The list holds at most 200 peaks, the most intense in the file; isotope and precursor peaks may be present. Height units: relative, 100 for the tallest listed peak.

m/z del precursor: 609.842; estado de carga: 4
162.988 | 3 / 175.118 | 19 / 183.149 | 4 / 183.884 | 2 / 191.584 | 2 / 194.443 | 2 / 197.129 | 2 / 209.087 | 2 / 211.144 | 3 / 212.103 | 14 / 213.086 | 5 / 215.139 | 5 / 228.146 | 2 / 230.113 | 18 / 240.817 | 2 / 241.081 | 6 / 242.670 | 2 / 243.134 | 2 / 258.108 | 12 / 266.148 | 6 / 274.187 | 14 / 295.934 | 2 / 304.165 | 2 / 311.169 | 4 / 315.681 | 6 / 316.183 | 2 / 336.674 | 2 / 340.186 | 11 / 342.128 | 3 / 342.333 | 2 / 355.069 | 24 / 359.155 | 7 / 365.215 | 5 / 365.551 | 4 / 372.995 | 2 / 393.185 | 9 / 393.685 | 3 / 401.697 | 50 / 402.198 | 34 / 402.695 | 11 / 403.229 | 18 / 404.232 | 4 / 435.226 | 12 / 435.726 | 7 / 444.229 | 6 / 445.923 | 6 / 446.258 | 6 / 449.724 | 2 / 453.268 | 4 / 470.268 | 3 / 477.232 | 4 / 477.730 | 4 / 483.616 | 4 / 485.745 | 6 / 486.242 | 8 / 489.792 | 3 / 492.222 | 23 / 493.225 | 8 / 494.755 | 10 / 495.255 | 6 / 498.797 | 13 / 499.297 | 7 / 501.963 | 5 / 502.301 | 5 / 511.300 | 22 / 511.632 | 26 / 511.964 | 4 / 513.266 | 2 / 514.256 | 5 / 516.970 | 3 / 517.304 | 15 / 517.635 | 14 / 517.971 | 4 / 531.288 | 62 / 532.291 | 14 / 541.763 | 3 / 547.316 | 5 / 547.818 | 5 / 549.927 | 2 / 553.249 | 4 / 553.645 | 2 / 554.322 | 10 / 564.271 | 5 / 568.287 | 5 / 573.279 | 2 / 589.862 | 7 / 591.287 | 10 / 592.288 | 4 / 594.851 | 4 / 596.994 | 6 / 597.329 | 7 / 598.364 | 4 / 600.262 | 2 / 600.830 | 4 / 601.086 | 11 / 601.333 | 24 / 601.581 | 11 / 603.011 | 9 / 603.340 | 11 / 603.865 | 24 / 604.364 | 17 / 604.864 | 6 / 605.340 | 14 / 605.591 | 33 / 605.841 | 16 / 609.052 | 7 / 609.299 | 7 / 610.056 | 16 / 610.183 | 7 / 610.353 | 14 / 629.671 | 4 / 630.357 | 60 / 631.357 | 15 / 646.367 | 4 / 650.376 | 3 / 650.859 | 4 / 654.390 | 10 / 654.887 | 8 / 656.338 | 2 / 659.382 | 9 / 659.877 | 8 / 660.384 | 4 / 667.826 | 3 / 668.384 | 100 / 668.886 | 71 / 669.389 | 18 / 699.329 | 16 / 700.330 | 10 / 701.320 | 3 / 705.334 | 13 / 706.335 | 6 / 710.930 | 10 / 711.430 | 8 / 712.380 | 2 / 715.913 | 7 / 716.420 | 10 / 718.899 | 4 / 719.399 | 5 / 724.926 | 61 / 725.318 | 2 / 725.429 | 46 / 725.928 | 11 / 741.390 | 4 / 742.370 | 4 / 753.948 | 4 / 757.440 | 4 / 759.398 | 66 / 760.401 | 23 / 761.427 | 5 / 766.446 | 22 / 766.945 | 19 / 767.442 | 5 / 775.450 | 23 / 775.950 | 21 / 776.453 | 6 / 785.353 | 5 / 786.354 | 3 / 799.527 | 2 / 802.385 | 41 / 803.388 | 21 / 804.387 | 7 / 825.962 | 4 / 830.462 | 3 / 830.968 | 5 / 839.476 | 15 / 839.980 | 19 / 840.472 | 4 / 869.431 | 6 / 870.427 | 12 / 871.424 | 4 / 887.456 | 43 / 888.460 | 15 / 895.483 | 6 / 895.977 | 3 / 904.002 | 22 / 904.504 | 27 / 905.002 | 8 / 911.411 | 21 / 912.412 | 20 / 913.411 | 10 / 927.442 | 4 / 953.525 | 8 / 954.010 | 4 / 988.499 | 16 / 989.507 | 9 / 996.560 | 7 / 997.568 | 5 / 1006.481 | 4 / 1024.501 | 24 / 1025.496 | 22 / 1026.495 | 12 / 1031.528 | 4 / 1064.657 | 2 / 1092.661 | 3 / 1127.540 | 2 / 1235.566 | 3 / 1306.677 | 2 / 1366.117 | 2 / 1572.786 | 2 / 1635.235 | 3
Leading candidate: ARIEKPSTLPLELTQEVQEVR
P(correct): 99%
Monoisotopic mass: 2435.3384 Da
Explained intensity: 62%
Bonds covered: 15 of 20
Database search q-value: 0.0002
Protein: Pre-mRNA-splicing factor brr2 (brr2, Q9UT24)
Position in protein: 74-94
Protein's organism: Schizosaccharomyces pombe
Fragment annotation: y1 at 175.118 | y2 at 274.187 | y3 at 403.229 | y4 at 531.288 | y4++ at 266.148 | y5 at 630.357 | y5++ at 315.681 | y6 at 759.398 | y7 at 887.456 | y7++ at 444.229 | y8 at 988.499 | y8++ at 494.755 | b2 at 228.146 | b4 at 470.268 | b5 at 598.364 | b9++ at 498.797 | b10++ at 547.316 | b10+++ at 365.215 | b11++ at 603.865 | b12++ at 668.384 | b12+++ at 445.923 | b13++ at 724.926 | b13+++ at 483.616 | b14++ at 775.450 | b14+++ at 517.304 | b15++ at 839.476 | b16++ at 904.002 | b16+++ at 603.011 | b17++ at 953.525 | y4-NH3 at 514.256 | y6-H2O at 741.390 | y6-NH3 at 742.370 | y7-H2O at 869.431 | y7-NH3 at 870.427 | y7-H2O++ at 435.226 | y8-H2O++ at 485.745 | y8-NH3++ at 486.242 | y12-NH3++ at 712.380 | b9-H2O++ at 489.792 | b11-H2O++ at 594.851 | b12-H2O++ at 659.382 | b13-H2O++ at 715.913 | b13-NH3++ at 716.420 | b14-H2O++ at 766.446 | b15-H2O++ at 830.462 | b15-NH3++ at 830.968 | b16-NH3++ at 895.483 | parent-H2O++++ at 605.340 | parent-NH3++++ at 605.591 | int. LP-CO at 183.149 | int. TL-H2O at 197.129 | int. LP at 211.144 | int. TQ-H2O at 212.103 | int. TL at 215.139 | int. TQ at 230.113 | int. IE at 243.134 | int. QE at 258.108 | int. PLE at 340.186 | int. TQE at 359.155 | int. LPLE at 453.268 | y5++ isotope at 316.183 | b10+++ isotope at 365.551 | y3 isotope at 404.232 | y7-H2O++ isotope at 435.726 | b12+++ isotope at 446.258 | y8++ isotope at 495.255 | b9++ isotope at 499.297 | b14+++ isotope at 517.635 | b14+++ 2nd isotope at 517.971 | y4 isotope at 532.291 | b10++ isotope at 547.818 | b16+++ isotope at 603.340 | b11++ isotope at 604.364 | b11++ 2nd isotope at 604.864 | parent-NH3++++ isotope at 605.841 | y5 isotope at 631.357 | b12++ isotope at 668.886 | b12++ 2nd isotope at 669.389 | b13++ isotope at 725.429 | b13++ 2nd isotope at 725.928 | y6 isotope at 760.401 | b14-H2O++ isotope at 766.945 | b14-H2O++ 2nd isotope at 767.442 | b14++ isotope at 775.950 | b14++ 2nd isotope at 776.453 | b15++ isotope at 839.980 | y7-NH3 isotope at 871.424 | y7 isotope at 888.460 | b16-NH3++ isotope at 895.977 | b16++ isotope at 904.504 | b16++ 2nd isotope at 905.002 | y8 isotope at 989.507
Further peaks fit a co-eluting peptide: VVTHMMPDLPNVGMER [z=3] - y4 at 492.222 | b5 at 568.287 | y5 at 591.287 | b6 at 699.329 | y6 at 705.334 | y7 at 802.385 | b8 at 911.411

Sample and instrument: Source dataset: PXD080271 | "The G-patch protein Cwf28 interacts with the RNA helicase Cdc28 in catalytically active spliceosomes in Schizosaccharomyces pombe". Derived from Schizosaccharomyces pombe. Tandem affinity purification of Cwf28-TAP complexes; DTT reduction, iodoacetamide alkylation, overnight trypsin digestion, C18 microtip cleanup; nanoLC C18 60-min gradient on Orbitrap Elite, DDA Top15 HCD; technical duplicates; MaxQuant iBAQ. The sample: strain: h- cwf28-TAP::KanMX4; genotype: Cwf28 C-terminally TAP-tagged; material: tandem affinity purification eluate from cells; treatment: bait: Cwf28-TAP; medium: YE + 5S, 32 °C; extract: tandem affinity purification, tryptic digest. Digestion: trypsin. Fragmentation: HCD; instrument: LTQ Orbitrap Elite.